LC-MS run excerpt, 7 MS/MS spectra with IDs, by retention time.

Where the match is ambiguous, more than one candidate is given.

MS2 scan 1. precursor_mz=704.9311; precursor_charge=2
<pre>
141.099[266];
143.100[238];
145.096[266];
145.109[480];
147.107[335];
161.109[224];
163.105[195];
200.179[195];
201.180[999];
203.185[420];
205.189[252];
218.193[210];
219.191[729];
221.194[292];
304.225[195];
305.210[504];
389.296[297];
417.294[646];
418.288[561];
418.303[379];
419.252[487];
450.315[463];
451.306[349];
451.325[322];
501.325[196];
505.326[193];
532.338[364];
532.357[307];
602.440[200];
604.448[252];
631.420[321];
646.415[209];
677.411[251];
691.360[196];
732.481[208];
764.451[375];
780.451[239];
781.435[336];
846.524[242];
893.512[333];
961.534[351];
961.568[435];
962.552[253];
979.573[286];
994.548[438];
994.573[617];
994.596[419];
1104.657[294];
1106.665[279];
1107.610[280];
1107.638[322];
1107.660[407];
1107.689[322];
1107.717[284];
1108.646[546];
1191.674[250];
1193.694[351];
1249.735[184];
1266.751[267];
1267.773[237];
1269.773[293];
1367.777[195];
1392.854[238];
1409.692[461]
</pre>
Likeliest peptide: [iTRAQ8plex]-NLISPEK[iTRAQ8plex] [90%]
Monoisotopic mass: 1407.8547 Da | Precursor error: -5.0 ppm | Cleavages seen: 5 of 6 | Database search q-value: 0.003
Fragment annotation: 305.210 is tag ion, 419.252 is b1, 451.325 is y1, 532.338 is b2, 677.411 is y3, 764.451 is y4

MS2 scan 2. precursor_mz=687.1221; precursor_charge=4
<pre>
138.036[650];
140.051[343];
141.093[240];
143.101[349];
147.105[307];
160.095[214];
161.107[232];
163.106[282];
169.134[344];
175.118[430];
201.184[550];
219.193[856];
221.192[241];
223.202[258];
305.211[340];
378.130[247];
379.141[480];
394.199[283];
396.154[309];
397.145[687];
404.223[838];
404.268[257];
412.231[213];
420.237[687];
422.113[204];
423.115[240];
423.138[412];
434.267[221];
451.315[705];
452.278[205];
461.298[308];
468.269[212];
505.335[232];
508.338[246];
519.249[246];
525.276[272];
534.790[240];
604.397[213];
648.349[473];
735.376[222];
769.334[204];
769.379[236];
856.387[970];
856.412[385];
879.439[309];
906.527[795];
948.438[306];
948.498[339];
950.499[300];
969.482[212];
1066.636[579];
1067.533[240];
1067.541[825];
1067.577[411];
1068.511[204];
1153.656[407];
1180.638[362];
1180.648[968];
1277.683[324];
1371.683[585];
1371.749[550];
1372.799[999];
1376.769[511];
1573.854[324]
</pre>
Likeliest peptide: [iTRAQ8plex]-RPQHEDIPVQSFTPEQTK[iTRAQ8plex] [90%]
Monoisotopic mass: 2744.4707 Da | Precursor error: -4.2 ppm | Cleavages seen: 6 of 17 | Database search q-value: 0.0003
Fragment annotation: 305.211 is tag ion, 451.315 is y1, 525.276 is b6-18^2, 906.527 is y5, 1067.541 is b6, 1180.638 is b7, 1277.683 is b8, 1376.769 is b9, 1573.854 is b11-18

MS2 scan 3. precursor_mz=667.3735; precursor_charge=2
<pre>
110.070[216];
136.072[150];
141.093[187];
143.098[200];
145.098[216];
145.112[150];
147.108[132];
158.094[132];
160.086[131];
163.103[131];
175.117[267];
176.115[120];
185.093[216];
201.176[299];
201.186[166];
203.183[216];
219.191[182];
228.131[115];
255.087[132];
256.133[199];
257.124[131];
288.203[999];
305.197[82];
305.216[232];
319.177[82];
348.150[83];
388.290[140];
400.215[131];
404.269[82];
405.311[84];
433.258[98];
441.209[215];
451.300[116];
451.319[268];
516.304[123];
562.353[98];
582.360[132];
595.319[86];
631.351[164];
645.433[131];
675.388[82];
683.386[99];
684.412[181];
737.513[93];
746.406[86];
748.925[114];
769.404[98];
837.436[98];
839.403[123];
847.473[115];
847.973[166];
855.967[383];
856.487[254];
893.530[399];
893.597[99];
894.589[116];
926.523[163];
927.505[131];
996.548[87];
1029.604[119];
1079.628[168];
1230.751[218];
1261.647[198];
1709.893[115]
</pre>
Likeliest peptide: [Acetyl]-AAANAPITMK[iTRAQ8plex] [90%]
Monoisotopic mass: 1332.7378 Da | Precursor error: -4.0 ppm | Cleavages seen: 5 of 9 | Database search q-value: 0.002
Fragment annotation: 185.093 is b2, 228.131 is a3, 256.133 is b3, 305.216 is tag ion, 441.209 is b5, 451.319 is y1, 582.360 is y2, 893.530 is y5

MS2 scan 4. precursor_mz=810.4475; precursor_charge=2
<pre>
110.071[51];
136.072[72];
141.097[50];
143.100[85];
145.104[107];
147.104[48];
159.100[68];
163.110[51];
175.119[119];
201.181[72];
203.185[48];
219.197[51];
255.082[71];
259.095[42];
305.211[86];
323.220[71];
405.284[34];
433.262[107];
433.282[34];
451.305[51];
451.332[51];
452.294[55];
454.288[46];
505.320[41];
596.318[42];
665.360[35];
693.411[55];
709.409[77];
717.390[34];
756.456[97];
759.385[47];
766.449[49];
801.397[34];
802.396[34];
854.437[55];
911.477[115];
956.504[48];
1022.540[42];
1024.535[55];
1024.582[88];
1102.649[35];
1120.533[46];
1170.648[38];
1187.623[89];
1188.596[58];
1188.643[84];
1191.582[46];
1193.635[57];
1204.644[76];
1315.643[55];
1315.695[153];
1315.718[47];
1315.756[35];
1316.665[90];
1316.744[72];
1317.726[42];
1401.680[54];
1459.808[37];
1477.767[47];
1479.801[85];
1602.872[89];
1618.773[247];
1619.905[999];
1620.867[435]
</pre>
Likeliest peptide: [iTRAQ8plex]-QYLGQQFYLR [90%]
Monoisotopic mass: 1618.8774 Da | Precursor error: +1.9 ppm | Cleavages seen: 5 of 9 | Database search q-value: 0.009
Fragment annotation: 175.119 is y1, 305.211 is tag ion, 405.284 is a1, 709.409 is b3, 766.449 is b4, 854.437 is y6, 911.477 is y7, 1022.540 is b6, 1187.623 is y9, 1315.643 is b8-17

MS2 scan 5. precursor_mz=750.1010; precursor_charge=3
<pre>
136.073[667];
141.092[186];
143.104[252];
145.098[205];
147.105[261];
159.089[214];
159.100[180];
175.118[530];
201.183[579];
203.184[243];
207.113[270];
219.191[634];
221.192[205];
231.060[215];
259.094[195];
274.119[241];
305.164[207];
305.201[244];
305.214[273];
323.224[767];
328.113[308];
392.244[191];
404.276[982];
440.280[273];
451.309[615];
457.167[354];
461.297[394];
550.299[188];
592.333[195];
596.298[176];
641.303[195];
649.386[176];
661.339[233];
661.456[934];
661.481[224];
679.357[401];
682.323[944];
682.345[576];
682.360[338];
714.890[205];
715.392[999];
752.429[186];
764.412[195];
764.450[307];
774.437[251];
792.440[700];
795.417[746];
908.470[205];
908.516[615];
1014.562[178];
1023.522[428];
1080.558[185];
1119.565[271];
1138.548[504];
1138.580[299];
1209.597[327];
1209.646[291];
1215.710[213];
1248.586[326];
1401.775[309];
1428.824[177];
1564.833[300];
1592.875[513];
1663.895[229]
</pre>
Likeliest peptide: [iTRAQ8plex]-ADTSIPDDELLIPLK[iTRAQ8plex] [90%]
Monoisotopic mass: 2247.2823 Da | Precursor error: -0.5 ppm | Cleavages seen: 6 of 14 | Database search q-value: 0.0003
Fragment annotation: 305.214 is tag ion, 592.333 is b3, 661.339 is b4-18, 661.456 is y3, 679.357 is b4, 764.450 is a5, 774.437 is b5-18, 792.440 is b5, 1119.565 is b8, 1248.586 is b9

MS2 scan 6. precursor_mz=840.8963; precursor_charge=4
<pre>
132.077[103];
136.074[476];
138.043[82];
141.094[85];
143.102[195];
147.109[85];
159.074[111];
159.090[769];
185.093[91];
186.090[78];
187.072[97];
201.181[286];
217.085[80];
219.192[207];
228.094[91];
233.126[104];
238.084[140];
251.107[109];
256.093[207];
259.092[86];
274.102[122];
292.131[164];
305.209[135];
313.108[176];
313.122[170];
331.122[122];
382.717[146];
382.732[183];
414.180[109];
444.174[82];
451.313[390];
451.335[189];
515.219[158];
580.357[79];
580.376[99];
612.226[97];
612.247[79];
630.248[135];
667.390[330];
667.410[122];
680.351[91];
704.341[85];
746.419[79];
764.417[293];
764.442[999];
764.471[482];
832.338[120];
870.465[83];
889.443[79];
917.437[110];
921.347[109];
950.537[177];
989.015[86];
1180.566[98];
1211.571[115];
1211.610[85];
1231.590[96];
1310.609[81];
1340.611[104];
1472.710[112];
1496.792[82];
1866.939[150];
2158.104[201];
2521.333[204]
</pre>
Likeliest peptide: [Acetyl]-GSSGTTDYGAYTYQELEREPYWPSEK[iTRAQ8plex] [90%]
Monoisotopic mass: 3359.5413 Da | Precursor error: +4.4 ppm | Cleavages seen: 11 of 25 | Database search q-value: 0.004
Fragment annotation: 136.074 is immonium Y, 159.074 is a2, 159.090 is immonium W, 185.093 is int PS, 187.072 is b2, 256.093 is b3-18, 274.102 is b3, 305.209 is tag ion, 331.122 is b4, 382.732 is y4^2, 451.313 is y1, 515.219 is b6-18, 580.357 is y2, 630.248 is b7-18, 667.390 is y3, 764.442 is y4, 921.347 is b10-18, 950.537 is y5, 989.015 is y13-18^2, 1211.610 is y16^2, 1866.939 is y12, 2158.104 is y14

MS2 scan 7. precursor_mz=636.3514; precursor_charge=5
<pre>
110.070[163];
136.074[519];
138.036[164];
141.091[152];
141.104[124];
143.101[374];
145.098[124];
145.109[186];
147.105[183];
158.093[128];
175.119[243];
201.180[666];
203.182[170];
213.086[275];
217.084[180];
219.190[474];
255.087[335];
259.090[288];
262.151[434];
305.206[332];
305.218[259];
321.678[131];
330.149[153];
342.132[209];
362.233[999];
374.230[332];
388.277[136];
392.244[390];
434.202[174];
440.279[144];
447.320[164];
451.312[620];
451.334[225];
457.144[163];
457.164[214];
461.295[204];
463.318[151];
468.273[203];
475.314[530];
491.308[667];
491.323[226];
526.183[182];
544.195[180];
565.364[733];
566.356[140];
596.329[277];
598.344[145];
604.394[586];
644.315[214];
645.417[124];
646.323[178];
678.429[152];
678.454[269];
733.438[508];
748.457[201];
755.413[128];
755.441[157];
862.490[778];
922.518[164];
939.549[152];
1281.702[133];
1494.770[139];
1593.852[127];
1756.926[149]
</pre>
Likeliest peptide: [iTRAQ8plex]-SVIEEFSSEVK[iTRAQ8plex]PDEDSILNK[iTRAQ8plex] [90%]
Monoisotopic mass: 3176.7221 Da | Precursor error: -0.5 ppm | Cleavages seen: 9 of 19 | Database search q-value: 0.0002
Fragment annotation: 342.132 is int PDE, 392.244 is b1, 451.312 is y1, 463.318 is a2, 491.308 is b2, 565.364 is y2, 604.394 is b3, 678.454 is y3, 733.438 is b4, 862.490 is b5, 922.518 is b11^2

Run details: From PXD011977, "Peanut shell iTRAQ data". Sampled organism(s): Arachis hypogaea. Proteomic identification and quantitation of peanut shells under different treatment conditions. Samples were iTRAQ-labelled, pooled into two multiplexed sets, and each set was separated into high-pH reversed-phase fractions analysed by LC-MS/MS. Sample conditions: run type: fraction series; material: shell; extract: high-pH reversed-phase peptide fraction; itraq channels: mixed treatment conditions. The digesting enzyme was trypsin. Spectra were acquired on TripleTOF 5600.